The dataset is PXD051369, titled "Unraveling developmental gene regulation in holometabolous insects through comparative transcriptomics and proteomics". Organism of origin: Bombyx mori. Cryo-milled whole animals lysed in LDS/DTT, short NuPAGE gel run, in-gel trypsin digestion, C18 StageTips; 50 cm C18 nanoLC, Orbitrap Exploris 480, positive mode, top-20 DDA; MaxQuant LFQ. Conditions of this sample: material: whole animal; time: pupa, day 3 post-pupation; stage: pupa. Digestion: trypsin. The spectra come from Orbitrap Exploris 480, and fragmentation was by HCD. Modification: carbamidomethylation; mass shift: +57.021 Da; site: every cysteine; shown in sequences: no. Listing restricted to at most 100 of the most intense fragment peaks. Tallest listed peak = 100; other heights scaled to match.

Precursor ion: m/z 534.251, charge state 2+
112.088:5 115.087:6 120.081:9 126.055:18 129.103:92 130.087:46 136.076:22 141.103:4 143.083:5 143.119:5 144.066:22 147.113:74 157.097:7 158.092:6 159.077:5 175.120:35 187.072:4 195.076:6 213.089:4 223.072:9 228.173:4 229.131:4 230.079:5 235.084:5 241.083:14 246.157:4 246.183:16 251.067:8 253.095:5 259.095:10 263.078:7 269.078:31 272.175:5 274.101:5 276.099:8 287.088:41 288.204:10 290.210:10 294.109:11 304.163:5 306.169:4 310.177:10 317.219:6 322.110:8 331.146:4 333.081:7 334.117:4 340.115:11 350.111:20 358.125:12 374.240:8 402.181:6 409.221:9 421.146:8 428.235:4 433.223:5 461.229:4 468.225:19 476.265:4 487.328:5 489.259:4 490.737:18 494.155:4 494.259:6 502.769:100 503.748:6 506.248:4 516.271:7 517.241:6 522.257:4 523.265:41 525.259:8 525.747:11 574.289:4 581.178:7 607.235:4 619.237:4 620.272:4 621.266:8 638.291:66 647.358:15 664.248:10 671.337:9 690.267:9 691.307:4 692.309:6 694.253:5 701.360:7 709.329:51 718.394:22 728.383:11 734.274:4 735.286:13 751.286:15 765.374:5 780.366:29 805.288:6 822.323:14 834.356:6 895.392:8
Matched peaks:
- 129.10: y1-H2O+
- 130.09: y1-NH3+
- 147.11: y1+
- 228.17: y2-H2O+
- 246.18: y2+
- 317.22: y3+
- 331.15: int. CLG
- 333.08: b3-NH3+
- 350.11: b3+
- 374.24: y4+
- 402.18: int. ACLG
- 421.15: b4+
- 428.24: y8++
- 487.33: y5+
- 581.18: b5+
- 647.36: y6+
- 701.36: y7-NH3+
- 718.39: y7+
- 751.29: b7+
- 805.29: b8-NH3+
- 822.32: b8+
Peptide: N[Ammonia-loss]DHACLGAVK, probability 70%